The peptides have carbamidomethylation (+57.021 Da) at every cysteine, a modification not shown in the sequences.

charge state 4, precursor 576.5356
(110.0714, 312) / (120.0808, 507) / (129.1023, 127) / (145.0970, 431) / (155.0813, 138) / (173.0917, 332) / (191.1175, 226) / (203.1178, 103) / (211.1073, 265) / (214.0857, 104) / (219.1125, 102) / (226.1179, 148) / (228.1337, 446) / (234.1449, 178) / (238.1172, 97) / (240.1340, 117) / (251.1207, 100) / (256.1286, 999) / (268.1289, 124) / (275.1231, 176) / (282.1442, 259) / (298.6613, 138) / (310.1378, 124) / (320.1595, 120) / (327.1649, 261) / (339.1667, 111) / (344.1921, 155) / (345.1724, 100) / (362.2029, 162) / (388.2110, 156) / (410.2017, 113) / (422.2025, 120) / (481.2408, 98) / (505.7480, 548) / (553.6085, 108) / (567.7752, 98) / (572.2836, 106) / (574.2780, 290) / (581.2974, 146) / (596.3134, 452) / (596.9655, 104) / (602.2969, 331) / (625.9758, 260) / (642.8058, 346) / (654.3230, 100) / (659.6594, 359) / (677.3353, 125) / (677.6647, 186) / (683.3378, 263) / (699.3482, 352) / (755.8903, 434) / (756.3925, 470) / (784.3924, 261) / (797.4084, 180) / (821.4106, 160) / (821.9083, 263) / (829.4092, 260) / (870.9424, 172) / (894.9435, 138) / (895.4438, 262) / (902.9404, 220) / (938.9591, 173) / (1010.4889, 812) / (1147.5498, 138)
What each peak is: [(234.1449, "y2 +SK"), (362.2029, "y3 +Q"), (596.3134, "y5 +PH"), (298.6613, "y5(2+)"), (784.3924, "y7 +ST"), (1010.4889, "y9 +PE"), (505.7480, "y9(2+)"), (1147.5498, "y10 +H"), (574.2780, "y10(2+)"), (642.8058, "y11(2+) +H"), (699.3482, "y12(2+) +I"), (755.8903, "y13(2+) +I"), (821.4106, "y14(2+) +M"), (894.9435, "y15(2+) +F"), (596.9655, "y15(3+)"), (654.3230, "y17(3+) +TA"), (902.9404, "b16(2+)"), (602.2969, "b16(3+)"), (129.1023, "y1-18"), (344.1921, "y3-18"), (345.1724, "y3-17"), (173.0917, "y3-17(2+)"), (572.2836, "precursor-17(4+)"), (191.1175, "internal AF-28"), (219.1125, "internal AF"), (275.1231, "internal HH"), (320.1595, "internal TAF"), (388.2110, "internal IHH"), (110.0714, "H immonium"), (120.0808, "F immonium"), (756.3925, "y13(2+) iso1"), (821.9083, "y14(2+) iso1"), (895.4438, "y15(2+) iso1")]
Call: (+43.01)-N(+0.98)LATAFMIIHHPESTPHQSK
Posterior probability: 95%
Precursor mass error: -1.4 ppm
Bonds covered: 13 of 19
Protein match: Beta-taxilin (TXLNB, Q8N3L3)
Location: 502-521
Organism: Homo sapiens
Observed mass: 2302.113 Da

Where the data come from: The material is from Homo sapiens. The protein sample was treated with trypsin for digestion. Fragmentation technique: HCD.